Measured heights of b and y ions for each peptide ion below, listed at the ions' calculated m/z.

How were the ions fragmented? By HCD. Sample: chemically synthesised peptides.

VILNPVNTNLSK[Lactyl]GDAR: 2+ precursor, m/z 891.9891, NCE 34
1343.691(100) = y12
1147.570(53) = y10
213.160(46) = b2
246.156(37) = y2
1033.527(26) = y9
1457.734(22) = y13
705.353(21) = y6
932.480(19) = y8
175.119(14) = y1
1246.639(12) = y11
326.244(11) = b3
672.349(10) = y12^2
818.437(10) = y7
1570.818(9) = y14
418.204(9) = y4
618.321(6) = y5
440.287(5) = b4
537.340(2) = b5
361.183(2) = y3
729.371(1) = y13^2

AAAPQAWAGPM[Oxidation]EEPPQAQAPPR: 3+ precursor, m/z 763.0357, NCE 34
481.264(100) = y9^2
961.521(78) = y9
175.119(54) = y1
864.469(43) = y8
639.357(29) = y6
432.738(27) = y8^2
369.224(25) = y3
568.320(17) = y5
696.346(14) = b7
214.119(14) = b3
272.172(12) = y2
143.081(11) = b2

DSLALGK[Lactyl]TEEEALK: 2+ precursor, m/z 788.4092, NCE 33
1076.547(100) = y9
316.150(58) = b3
387.187(45) = b4
1189.631(44) = y10
819.409(37) = y7
1260.668(20) = y11
1019.526(18) = y8
203.066(13) = b2
595.319(12) = y10^2
147.113(11) = y1
718.362(11) = y6
460.277(11) = y4
589.319(9) = y5
331.234(8) = y3
260.197(8) = y2
500.271(5) = b5

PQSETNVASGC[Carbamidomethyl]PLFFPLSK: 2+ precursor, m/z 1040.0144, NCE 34
444.282(100) = y4
226.119(51) = b2
234.145(36) = y2
591.350(35) = y5
313.151(25) = b3
948.555(20) = y8
442.193(17) = b4
1323.677(15) = y12
657.284(13) = b6
738.419(12) = y6
756.352(11) = b7
1252.639(10) = y11
1131.474(9) = b11
147.113(8) = y1
347.229(8) = y3
1165.607(7) = y10
543.241(7) = b5
827.389(5) = b8
1108.586(5) = y9
1422.745(3) = y13

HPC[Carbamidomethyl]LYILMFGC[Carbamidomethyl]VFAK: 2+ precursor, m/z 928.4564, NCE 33
1072.532(100) = y9
959.448(86) = y8
1185.616(50) = y10
671.297(37) = b5
365.218(20) = y3
147.113(14) = y1
784.381(10) = b6
897.465(6) = b7
235.119(5) = b2